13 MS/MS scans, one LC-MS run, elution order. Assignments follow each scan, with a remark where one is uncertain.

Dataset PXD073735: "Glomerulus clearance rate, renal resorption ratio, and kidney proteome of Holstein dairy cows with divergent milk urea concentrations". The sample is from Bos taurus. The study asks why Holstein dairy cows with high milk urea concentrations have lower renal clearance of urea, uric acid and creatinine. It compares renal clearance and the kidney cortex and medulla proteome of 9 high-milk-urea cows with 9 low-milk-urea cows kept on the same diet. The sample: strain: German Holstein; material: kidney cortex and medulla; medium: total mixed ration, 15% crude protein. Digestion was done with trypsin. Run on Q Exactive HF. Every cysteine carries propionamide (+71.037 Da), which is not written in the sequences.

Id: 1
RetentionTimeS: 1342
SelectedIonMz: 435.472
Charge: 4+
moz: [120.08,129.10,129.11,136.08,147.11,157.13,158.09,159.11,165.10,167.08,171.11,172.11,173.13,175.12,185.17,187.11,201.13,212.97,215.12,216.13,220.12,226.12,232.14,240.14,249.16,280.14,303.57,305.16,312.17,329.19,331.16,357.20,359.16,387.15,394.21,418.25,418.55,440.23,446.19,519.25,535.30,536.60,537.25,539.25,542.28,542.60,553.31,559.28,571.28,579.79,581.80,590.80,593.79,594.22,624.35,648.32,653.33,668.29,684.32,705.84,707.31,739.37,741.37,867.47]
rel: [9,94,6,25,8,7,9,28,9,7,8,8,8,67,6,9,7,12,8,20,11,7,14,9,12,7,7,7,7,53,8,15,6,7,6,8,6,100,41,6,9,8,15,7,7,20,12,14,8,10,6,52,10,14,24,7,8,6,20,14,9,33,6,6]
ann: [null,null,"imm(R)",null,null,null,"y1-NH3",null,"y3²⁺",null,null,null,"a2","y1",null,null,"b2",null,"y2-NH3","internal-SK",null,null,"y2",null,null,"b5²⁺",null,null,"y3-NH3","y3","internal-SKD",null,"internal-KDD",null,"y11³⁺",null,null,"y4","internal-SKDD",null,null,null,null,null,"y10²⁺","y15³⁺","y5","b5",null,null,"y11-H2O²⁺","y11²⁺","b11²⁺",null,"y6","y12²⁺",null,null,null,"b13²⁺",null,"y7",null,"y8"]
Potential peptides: {"ISKDDPSEKDALQ(-17.03)PGR": "75%", "other": "25%"}

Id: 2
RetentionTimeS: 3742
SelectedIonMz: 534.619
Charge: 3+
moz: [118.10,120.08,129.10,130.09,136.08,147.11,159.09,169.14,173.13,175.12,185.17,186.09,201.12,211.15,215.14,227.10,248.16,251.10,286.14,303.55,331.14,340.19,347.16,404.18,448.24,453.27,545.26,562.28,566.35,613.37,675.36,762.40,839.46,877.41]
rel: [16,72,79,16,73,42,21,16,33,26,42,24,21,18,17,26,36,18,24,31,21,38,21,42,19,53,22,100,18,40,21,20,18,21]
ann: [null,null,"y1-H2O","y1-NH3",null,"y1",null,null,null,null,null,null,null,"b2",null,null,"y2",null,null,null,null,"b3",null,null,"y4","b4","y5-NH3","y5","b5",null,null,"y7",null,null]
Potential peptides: {"IPELLSADSINAETK selected as M+1": "99%"}
Formula: C69H117N17O26

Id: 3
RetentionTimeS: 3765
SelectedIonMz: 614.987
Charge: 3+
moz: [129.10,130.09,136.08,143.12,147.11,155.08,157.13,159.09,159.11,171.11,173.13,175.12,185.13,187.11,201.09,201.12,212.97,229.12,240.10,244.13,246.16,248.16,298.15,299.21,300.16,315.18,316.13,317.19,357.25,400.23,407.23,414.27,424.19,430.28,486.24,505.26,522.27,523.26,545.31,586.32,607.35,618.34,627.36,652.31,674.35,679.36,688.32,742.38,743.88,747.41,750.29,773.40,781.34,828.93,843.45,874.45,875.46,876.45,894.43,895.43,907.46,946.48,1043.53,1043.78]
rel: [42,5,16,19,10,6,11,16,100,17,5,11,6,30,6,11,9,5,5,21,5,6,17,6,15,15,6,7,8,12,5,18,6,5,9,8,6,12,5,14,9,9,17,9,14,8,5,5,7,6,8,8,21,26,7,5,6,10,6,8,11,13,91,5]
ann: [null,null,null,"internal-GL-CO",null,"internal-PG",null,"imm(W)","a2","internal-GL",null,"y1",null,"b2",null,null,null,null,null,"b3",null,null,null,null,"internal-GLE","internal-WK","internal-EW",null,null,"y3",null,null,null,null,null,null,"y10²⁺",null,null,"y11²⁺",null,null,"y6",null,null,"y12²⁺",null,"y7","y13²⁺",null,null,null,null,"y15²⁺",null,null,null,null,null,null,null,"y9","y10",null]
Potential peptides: {"SVGLEWKPGFDGGLPQR": "99%"}
Formula: C84H127N23O24 | Cleavage: one end was not made by the enzyme

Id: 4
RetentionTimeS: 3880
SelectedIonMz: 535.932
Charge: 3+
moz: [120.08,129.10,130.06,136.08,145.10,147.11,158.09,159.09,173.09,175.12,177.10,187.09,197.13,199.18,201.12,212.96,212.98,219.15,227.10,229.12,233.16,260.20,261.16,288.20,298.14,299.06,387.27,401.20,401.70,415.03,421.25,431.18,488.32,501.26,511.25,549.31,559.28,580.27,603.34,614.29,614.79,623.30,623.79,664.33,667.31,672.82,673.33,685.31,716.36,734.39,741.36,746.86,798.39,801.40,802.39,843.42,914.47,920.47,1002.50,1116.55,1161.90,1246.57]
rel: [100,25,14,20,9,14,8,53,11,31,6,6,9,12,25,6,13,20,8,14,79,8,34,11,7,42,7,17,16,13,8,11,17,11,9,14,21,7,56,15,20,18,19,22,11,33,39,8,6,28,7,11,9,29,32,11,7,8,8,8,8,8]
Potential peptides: none found

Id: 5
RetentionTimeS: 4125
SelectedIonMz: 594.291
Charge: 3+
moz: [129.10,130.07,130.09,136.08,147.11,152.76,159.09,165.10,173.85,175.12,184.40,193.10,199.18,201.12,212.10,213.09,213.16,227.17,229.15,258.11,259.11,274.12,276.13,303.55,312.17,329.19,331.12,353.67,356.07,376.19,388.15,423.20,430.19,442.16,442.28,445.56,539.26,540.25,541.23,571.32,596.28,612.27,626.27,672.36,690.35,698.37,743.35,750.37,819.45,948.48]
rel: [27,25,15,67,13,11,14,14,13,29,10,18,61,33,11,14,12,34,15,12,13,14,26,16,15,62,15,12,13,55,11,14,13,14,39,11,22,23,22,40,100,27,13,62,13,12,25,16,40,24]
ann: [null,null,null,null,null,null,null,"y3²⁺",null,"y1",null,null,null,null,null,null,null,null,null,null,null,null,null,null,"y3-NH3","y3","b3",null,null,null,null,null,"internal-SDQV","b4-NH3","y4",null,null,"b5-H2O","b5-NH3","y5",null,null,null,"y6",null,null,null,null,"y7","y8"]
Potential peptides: {"QSDQVFQEFTELPGR": "99%"}
Formula: C78H117N21O27 | Cleavage: one end was not made by the enzyme

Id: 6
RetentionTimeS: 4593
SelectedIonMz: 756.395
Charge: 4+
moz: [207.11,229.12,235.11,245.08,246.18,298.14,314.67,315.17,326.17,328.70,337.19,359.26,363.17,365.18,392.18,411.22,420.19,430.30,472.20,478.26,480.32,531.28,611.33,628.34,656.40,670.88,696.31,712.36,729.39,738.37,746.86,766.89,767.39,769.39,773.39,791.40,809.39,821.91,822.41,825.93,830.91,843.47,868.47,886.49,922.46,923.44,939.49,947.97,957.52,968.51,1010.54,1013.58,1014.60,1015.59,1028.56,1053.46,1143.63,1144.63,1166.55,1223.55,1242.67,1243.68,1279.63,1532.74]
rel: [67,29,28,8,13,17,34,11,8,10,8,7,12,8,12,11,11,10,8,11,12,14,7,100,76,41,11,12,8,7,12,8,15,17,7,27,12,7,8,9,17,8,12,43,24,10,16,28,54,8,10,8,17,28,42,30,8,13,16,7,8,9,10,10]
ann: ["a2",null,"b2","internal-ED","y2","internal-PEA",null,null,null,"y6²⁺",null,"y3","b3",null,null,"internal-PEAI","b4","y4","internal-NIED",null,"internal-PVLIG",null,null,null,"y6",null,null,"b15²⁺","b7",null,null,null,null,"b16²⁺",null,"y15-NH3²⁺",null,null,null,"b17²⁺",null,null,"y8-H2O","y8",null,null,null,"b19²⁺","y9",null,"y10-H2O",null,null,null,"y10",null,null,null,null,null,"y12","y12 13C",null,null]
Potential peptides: {"SFQGPVLIGSSHGGVNIEDVAAETPEAIVK selected as M+1": "99%"}
Formula: C133H213N35O45

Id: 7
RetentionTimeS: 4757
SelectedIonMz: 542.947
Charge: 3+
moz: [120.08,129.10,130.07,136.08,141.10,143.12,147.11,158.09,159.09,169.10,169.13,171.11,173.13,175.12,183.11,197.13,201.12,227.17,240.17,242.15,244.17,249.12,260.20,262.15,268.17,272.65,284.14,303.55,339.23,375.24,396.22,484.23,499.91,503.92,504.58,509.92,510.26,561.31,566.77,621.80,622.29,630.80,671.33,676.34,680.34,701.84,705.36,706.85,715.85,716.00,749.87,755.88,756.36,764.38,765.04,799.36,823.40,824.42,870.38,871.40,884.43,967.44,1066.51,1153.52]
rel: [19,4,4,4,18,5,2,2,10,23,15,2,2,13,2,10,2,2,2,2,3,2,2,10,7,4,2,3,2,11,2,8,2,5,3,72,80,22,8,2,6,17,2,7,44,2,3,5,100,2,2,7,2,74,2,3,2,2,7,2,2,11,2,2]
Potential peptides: unidentified

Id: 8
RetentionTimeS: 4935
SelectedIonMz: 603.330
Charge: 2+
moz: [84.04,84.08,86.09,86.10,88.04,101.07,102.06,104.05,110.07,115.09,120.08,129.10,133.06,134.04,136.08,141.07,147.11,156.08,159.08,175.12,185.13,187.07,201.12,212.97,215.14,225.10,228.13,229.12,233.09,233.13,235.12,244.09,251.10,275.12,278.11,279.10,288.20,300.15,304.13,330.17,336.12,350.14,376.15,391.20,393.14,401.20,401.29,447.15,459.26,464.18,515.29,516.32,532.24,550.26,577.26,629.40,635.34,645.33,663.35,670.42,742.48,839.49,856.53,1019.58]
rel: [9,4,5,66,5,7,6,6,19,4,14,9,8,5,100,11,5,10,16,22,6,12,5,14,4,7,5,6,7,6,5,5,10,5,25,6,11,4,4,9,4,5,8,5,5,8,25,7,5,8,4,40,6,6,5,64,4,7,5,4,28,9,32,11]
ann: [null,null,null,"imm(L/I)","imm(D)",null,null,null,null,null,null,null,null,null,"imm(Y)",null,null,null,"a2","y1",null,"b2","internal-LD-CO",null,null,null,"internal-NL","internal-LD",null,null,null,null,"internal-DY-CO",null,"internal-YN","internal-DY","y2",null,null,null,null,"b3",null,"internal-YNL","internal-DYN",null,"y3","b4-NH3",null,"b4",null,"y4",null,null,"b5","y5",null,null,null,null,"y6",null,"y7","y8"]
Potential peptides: {"ADYNLLDLLR": "99%"}
Formula: C54H88N14O17 | Cleavage: one end was not made by the enzyme

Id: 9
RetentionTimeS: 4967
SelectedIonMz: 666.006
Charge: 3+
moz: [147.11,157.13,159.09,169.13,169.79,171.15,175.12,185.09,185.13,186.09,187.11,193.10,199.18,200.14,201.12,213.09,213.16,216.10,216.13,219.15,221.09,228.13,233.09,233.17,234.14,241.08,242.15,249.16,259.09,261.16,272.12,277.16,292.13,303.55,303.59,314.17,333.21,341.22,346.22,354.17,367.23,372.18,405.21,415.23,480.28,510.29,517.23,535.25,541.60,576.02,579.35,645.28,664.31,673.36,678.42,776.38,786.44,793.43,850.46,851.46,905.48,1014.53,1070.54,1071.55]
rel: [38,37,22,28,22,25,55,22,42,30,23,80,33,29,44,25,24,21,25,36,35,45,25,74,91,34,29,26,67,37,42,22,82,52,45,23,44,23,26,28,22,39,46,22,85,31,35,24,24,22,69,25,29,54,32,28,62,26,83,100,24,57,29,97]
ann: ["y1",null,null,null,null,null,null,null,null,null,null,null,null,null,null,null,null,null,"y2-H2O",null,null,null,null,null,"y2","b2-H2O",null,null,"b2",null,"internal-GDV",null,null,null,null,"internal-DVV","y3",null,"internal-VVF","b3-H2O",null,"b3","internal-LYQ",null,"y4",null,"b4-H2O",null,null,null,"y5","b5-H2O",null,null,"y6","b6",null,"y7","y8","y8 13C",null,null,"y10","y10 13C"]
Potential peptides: {"EELYQLFGYGDVVFVSK selected as M+3": "99%"}
Formula: C95H137N19O28

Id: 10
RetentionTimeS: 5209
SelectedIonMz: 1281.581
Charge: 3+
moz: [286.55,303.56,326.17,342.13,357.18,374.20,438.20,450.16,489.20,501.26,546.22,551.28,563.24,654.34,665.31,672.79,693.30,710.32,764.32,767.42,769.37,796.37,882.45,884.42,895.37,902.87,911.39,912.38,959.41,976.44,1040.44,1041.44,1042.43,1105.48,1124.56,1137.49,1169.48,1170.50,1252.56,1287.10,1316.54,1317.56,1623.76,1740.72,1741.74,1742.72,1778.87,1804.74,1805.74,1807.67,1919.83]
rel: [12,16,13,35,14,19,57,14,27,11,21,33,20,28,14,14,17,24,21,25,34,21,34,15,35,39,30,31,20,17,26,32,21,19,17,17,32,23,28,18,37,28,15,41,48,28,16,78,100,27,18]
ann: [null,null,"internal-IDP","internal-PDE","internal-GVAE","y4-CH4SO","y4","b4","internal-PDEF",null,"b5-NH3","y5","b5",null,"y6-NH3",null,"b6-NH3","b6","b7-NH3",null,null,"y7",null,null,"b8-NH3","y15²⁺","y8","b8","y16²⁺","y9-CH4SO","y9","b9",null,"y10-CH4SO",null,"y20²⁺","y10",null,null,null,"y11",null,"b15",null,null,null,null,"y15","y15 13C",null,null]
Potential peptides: {"GYDNLFAMEIDPSLGVAELPDEFFEEDNMLSM(+15.99)GK selected as M+3": "90%"}
Formula: C169H251N37O59S3

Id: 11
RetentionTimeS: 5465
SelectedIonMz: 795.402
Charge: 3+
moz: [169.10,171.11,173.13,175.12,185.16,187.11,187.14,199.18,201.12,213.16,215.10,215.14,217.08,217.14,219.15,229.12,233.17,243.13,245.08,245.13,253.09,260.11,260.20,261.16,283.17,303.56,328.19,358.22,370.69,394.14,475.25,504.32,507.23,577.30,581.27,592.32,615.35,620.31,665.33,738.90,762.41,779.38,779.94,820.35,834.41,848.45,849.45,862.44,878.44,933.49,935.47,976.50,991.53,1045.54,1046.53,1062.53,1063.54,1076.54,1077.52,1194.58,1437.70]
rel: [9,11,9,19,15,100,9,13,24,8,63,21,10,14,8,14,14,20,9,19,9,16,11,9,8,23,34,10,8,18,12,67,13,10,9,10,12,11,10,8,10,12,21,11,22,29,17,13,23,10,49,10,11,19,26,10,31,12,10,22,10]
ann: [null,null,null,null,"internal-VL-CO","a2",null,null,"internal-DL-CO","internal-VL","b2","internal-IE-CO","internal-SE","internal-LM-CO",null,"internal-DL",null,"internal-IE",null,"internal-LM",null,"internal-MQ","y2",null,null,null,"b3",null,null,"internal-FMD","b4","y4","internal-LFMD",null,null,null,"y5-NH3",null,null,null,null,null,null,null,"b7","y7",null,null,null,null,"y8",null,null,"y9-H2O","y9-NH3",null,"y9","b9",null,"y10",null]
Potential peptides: {"DVLFMDLIELMQSSEQPFIK selected as M+1": "99%"}
Formula: C108H171N23O33S2

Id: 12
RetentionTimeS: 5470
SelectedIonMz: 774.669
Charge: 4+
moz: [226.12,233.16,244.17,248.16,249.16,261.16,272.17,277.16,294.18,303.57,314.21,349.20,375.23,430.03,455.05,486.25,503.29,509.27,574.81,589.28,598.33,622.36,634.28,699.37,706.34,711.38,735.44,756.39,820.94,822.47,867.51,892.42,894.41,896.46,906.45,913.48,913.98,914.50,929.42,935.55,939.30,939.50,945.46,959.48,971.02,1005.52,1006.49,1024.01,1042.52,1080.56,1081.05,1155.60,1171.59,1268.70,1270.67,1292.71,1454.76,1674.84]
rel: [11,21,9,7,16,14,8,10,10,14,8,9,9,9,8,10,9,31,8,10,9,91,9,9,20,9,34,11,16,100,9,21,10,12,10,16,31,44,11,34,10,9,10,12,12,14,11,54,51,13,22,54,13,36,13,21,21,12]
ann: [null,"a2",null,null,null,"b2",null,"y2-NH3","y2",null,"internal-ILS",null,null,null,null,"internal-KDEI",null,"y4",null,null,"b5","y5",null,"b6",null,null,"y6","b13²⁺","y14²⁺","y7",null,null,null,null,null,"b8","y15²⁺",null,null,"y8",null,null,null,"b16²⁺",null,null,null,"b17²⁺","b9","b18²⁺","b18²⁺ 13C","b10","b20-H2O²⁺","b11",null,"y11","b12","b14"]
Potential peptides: {"LFVTHTVDELLWGYKDEILSLINTFK selected as M+1": "99%"}
Formula: C147H224N32O41

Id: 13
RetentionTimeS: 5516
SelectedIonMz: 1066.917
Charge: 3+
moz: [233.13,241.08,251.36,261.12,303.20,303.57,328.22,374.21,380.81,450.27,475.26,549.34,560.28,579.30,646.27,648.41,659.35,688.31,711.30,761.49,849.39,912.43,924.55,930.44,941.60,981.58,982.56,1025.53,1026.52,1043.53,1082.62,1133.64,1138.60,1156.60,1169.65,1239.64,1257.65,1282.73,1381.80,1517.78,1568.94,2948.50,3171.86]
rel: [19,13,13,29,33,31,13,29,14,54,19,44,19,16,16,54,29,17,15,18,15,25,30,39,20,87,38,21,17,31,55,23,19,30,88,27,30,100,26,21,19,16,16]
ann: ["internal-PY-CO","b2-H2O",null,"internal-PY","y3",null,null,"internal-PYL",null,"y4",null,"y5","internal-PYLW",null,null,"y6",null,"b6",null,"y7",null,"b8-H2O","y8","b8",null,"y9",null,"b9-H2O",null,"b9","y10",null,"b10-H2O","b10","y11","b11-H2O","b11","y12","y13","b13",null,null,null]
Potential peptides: {"EESTLQELLLTPYLWVLSTGYLVVFGVK selected as M+1": "99%"}
Formula: C153H237N31O43